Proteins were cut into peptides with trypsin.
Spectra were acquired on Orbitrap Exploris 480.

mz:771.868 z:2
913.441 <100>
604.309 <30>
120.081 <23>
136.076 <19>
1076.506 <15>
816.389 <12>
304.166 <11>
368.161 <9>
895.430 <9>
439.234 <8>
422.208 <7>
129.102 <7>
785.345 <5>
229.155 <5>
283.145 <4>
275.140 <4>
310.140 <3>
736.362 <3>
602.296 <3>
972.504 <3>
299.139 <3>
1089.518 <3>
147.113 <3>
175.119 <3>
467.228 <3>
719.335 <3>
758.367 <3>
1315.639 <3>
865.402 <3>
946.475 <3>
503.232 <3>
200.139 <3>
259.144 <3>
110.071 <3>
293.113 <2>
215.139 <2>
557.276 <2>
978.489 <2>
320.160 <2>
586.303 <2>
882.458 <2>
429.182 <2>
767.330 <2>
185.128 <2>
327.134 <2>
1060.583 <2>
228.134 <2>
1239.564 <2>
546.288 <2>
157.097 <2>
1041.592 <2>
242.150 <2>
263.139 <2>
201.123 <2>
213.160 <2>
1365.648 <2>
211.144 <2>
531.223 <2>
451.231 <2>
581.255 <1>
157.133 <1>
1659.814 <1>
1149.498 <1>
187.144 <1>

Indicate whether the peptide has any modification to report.
The answer is no.

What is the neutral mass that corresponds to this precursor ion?
Multiplying (m/z − 1.00728) by 2 gives a neutral mass of 1541.721 Da.

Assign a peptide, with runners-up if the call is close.
VGFYYPPDPSSWK
Match confidence: 0.99
Not ruled out: none

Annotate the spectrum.
120.081 is imm F | 129.102 is a2 | 136.076 is imm Y | 147.113 is y1 | 157.097 is b2 | 299.139 is internal YY-CO | 304.166 is b3 | 310.140 is internal PPD | 327.134 is internal YY | 368.161 is internal GFY | 439.234 is a4 | 467.228 is b4 | 531.223 is internal GFYY | 581.255 is internal PPDPSS | 586.303 is y5-H2O | 604.309 is y5 | 719.335 is y6 | 816.389 is y7 | 895.430 is y8-H2O | 913.441 is y8 | 1076.506 is y9 | 1239.564 is y10

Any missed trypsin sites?
None.